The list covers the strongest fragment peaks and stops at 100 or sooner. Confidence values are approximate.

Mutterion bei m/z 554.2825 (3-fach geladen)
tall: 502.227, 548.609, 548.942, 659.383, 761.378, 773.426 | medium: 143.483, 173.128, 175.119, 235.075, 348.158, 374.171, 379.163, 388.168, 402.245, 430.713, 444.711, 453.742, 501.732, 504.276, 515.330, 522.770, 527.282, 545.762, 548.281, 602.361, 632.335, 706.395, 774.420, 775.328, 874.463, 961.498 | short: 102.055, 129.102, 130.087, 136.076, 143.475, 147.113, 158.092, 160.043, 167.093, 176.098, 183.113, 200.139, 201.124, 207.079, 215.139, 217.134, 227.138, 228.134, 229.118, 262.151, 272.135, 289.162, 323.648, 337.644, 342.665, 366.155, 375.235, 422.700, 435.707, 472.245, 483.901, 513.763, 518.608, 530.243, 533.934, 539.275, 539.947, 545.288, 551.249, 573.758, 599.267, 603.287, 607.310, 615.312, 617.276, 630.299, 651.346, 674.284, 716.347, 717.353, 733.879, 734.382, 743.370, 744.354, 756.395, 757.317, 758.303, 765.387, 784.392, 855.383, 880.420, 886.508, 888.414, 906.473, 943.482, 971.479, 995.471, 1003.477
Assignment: H[Carbamidomethyl]RYC[Carbamidomethyl]TLNGSILNR 0.60; else [Carbamidomethyl]-HRYC[Carbamidomethyl]TLNGSILNR 0.30
The doubt is over which residue is modified.
From protein: Chromosome condensation protein dpy-27 (dpy-27, P48996)
Residues: 744-756
Protein's organism: Caenorhabditis elegans
Measured neutral mass: 1659.826 Da
Labelled peaks (first sequence): 136.076: imm(Y) | 158.092: y1-NH3 | 167.093: a1 | 175.119: y1 | 176.098: b2²⁺ | 272.135: y2-NH3 | 289.162: y2 | 337.644: b4²⁺ | 379.163: b5-H2O²⁺ | 388.168: b5²⁺ | 402.245: y3 | 435.707: b6-H2O²⁺ | 444.711: b6²⁺ | 501.732: b7²⁺ | 515.330: y4 | 530.243: b8²⁺ | 548.281: precursor-H2O³⁺ | 548.609: precursor-NH3³⁺ | 548.942: precursor-NH3³⁺+i | 573.758: b9²⁺ | 602.361: y5 | 630.299: b10²⁺ | 659.383: y6 | 674.284: b4 | 733.879: y12²⁺ | 734.382: y12²⁺+i | 756.395: y7-NH3 | 757.317: b5-H2O | 758.303: b5-NH3 | 773.426: y7 | 775.328: b5 | 886.508: y8 | 888.414: b6

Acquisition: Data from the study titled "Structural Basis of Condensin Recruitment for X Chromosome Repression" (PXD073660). Derived from Caenorhabditis elegans. Sample details: treatment: BS3 cross-linking; dose: 0.5 mM BS3; extract: in-gel trypsin digest of cross-linked bands. Peptides were generated by digestion with trypsin. MS instrument: Orbitrap Ascend.